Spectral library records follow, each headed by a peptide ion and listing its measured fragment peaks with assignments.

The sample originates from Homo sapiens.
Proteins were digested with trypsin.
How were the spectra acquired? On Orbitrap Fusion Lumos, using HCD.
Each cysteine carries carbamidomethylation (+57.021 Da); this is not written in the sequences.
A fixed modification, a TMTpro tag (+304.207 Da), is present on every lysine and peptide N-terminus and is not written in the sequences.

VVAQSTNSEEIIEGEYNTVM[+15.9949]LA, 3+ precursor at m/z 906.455
#1 110.071   28
#2 136.076   77 [Imm-Y]
#3 169.133   35
#4 171.076   28
#5 178.406   999
#6 178.413   257
#7 178.416   35
#8 183.149   37
#9 189.087   47
#10 198.087   28
#11 199.071   29
#12 203.139   45 [y2]
#13 215.139   33
#14 216.098   34
#15 217.082   49
#16 230.170   45
#17 233.131   94
#18 243.133   26
#19 259.092   50
#20 261.126   68
#21 274.092   25
#22 287.698   33
#23 305.214   39 [whole tag]
#24 323.225   32
#25 326.171   29
#26 328.114   26 [internal SEE-H2O]
#27 346.124   67 [internal SEE]
#28 350.174   76 [y3]
#29 351.727   40
#30 361.150   25
#31 376.288   25 [a1]
#32 404.283   137 [b1]
#33 436.762   45
#34 451.321   139
#35 503.352   157 [b2]
#36 508.342   30
#37 532.261   68
#38 537.299   85
#39 546.305   85
#40 546.806   98
#41 548.373   26
#42 571.841   32
#43 574.389   169 [b3]
#44 592.815   25
#45 601.820   42
#46 602.320   60
#47 657.833   27
#48 666.839   71
#49 675.849   25
#50 702.447   221 [b4]
#51 789.479   86 [b5]
#52 872.516   31 [b6-H2O]
#53 890.526   77 [b6]
#54 996.531   40
#55 1004.569   83 [b7]
#56 1005.572   83 [b7 iso1]
#57 1091.599   46 [b8]
#58 1220.644   29 [b9]
#59 1280.140   28
#60 1349.685   73 [b10]
#61 1350.689   121
#62 1462.770   29 [b11]
#63 1463.772   42 [b11 iso1]
#64 1821.340   57
Est. probability: 99%

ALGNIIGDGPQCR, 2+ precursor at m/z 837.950
#1 138.055   13
#2 175.118   24 [y1]
#3 178.406   999
#4 178.412   340
#5 178.416   41
#6 199.786   12
#7 230.170   18
#8 276.101   12
#9 305.214   19 [whole tag]
#10 317.111   11
#11 322.295   11
#12 348.256   15 [a1]
#13 355.082   11
#14 357.605   11
#15 376.251   67 [b1]
#16 463.209   13 [y3]
#17 478.145   16
#18 489.336   36 [b2]
#19 546.361   11 [b3]
#20 560.261   11 [y4]
#21 600.256   21 [y5-NH3]
#22 617.282   441 [y5]
#23 660.400   41 [b4]
#24 760.398   12
#25 773.484   60 [b5]
#26 789.330   31 [y7]
#27 829.438   20 [p-NH3^2]
#28 886.567   30 [b6]
#29 902.415   19 [y8]
#30 928.839   13
#31 928.905   17
#32 1015.496   17 [y9]
#33 1027.542   13
#34 1058.615   85 [b8]
#35 1115.639   13 [b9]
#36 1129.540   16 [y10]
#37 1186.560   49 [y11]
#38 1299.645   39 [y12]
#39 1427.718   12
#40 1445.726   17
#41 1496.717   12
#42 1501.742   13
#43 1512.756   27
#44 1513.752   107
#45 1514.752   123
#46 1517.763   93
#47 1519.770   131
#48 1540.016   12
Est. probability: 99%

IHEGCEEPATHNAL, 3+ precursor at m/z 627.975
#1 110.071   999 [Imm-H]
#2 158.092   99 [internal NA-CO]
#3 178.404   225
#4 178.411   354
#5 186.087   95 [internal NA]
#6 239.113   79 [internal TH]
#7 252.109   137 [internal HN]
#8 252.134   91 [internal PAT-H2O]
#9 264.185   71
#10 270.145   62 [internal PAT]
#11 278.182   388 [b2^2]
#12 278.661   72
#13 305.214   60 [whole tag]
#14 328.706   81
#15 329.091   69
#16 336.175   237
#17 342.704   289 [b3^2]
#18 371.214   273 [b4^2]
#19 390.303   115 [a1]
#20 400.696   125
#21 405.725   141
#22 407.203   62 [internal PATH]
#23 418.298   601 [b1]
#24 419.257   107
#25 437.213   60 [y4-NH3]
#26 437.232   336
#27 451.229   259 [b5^2]
#28 451.320   107
#29 454.240   121 [y4]
#30 465.217   120
#31 470.247   110
#32 499.728   85
#33 501.753   117
#34 508.733   68
#35 513.251   116
#36 515.751   414 [b6^2]
#37 516.579   60
#38 517.254   176
#39 521.246   127 [internal PATHN]
#40 522.583   119
#41 527.362   88 [a2]
#42 555.357   351 [b2]
#43 560.597   281
#44 566.275   135
#45 571.266   74 [b7-H2O^2]
#46 580.272   935 [b7^2]
#47 584.275   60
#48 584.609   80
#49 592.283   94 [internal PATHNA]
#50 646.297   118
#51 655.311   68 [b9-H2O^2]
#52 664.316   306 [b9^2]
#53 684.399   103 [b3]
#54 705.835   305 [b10-H2O^2]
#55 714.840   147 [b10^2]
#56 723.377   261 [y7]
#57 741.422   93 [b4]
#58 759.380   65
#59 846.412   111
#60 1094.450   59
#61 1097.694   62
#62 1104.497   59
#63 1159.535   284 [b7]
#64 1198.509   58 [y11]
Est. probability: 99%